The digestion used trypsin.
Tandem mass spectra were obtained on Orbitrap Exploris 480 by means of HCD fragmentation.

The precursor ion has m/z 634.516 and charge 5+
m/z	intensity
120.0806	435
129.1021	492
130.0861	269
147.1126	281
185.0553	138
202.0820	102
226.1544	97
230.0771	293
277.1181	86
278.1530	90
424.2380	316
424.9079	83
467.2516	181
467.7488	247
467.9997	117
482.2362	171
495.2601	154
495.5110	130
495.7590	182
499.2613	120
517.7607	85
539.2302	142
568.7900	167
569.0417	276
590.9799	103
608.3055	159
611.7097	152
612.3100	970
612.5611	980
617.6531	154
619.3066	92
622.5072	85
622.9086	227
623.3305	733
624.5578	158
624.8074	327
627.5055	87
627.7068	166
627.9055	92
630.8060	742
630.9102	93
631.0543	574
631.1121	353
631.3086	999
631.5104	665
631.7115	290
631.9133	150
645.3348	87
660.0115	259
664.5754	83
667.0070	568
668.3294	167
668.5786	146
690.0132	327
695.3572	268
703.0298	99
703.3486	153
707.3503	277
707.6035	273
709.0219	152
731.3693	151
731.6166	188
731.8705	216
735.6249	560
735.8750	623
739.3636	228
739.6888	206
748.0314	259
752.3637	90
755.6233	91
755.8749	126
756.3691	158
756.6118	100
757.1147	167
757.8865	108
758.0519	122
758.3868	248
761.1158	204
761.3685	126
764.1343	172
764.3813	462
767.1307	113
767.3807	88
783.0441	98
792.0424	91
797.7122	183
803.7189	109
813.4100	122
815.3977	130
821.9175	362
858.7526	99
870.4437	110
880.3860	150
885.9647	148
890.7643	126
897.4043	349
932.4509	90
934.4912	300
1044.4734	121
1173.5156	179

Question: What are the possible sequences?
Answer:
1. DNLRPEGDFEQPKQDEWRPAERVTQK, 99%

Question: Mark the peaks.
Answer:
immonium F	120.0806
y1-H2O	129.1021
y1-NH3	130.0861
y1	147.1126
a2	202.0820
b2	230.0771
y10 3+	424.2380
y11 3+	467.2516
b4-NH3	482.2362
b4	499.2613
y14 3+	590.9799
y15 3+	623.3305
p-H2O 5+	630.9102
p-NH3 5+	631.1121
p-NH3 5+ M+1	631.3086
p-NH3 5+ M+2	631.5104
p-NH3 5+ M+3	631.7115
b6-H2O	707.3503
y12 2+	757.8865
y18 3+	758.0519
y18 3+ M+1	758.3868
b20 3+	803.7189
y13-NH3 2+	813.4100
y20 3+	815.3977
y13 2+	821.9175
b8-NH3	880.3860
y14 2+	885.9647
y22 3+	890.7643
b8	897.4043
y15 2+	934.4912
b9	1044.4734
b10	1173.5156

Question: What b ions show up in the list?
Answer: b2, b4, b8, b9, b10 and b20.

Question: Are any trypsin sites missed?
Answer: 2; cleavage was missed after K13 and R22.